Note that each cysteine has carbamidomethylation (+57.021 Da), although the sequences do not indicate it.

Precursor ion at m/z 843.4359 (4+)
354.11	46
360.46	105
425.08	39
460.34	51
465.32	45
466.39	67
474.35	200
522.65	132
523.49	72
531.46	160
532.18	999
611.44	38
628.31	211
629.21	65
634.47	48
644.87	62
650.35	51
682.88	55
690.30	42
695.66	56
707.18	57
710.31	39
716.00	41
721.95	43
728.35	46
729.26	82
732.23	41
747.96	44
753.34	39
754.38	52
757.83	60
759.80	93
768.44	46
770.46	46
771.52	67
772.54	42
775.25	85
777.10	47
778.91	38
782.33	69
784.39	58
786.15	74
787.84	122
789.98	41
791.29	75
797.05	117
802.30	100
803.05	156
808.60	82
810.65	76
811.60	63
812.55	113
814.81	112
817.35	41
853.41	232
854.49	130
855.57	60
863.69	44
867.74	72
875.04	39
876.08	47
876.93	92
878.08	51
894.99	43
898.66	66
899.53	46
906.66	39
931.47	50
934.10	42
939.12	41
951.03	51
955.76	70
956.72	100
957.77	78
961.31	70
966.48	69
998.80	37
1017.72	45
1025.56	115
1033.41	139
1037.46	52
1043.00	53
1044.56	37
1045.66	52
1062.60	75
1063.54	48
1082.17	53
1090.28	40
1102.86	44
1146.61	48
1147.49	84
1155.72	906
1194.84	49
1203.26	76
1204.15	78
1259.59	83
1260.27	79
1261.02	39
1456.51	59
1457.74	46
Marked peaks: 460.34 y5 | 474.35 b7 2+ | 531.46 y6 | 532.18 b8 2+ | 628.31 y7 | 629.21 y7 13C | 759.80 b19 3+ | 812.55 b13 2+ | 853.41 y9 | 854.49 y9 13C | 876.93 b14 2+ | 966.48 y10 | 1062.60 b8 | 1063.54 b8 13C | 1259.59 b21 2+
Sequences that fit: {"DIDRYRKDPEGFMKPAELNEIPKPAGKAGQ": "highly likely"}
PTMs: none
Chemical formula: C148H236N42O46S
Calculated mass: 3369.7140 Da
Error: +0.2 ppm
Matched intensity: 30%
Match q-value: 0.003
Source protein: Eukaryotic translation initiation factor 3 subunit C (nip1, O14164)
Species: Schizosaccharomyces pombe
Residues whose order the peaks leave open: D1-K7, P9-M13, P15-N19, P22-K23, G26-Q30

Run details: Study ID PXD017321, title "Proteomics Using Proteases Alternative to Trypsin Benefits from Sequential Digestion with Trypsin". Taxon: Schizosaccharomyces pombe OY26. The sample: strain: oy26; material: whole cell lysate; extract: in-gel digest with AspN. Digested with Asp-N. Instrument: LTQ Orbitrap Elite; fragmentation: CID. Fragment m/z values are accurate only to about 0.5.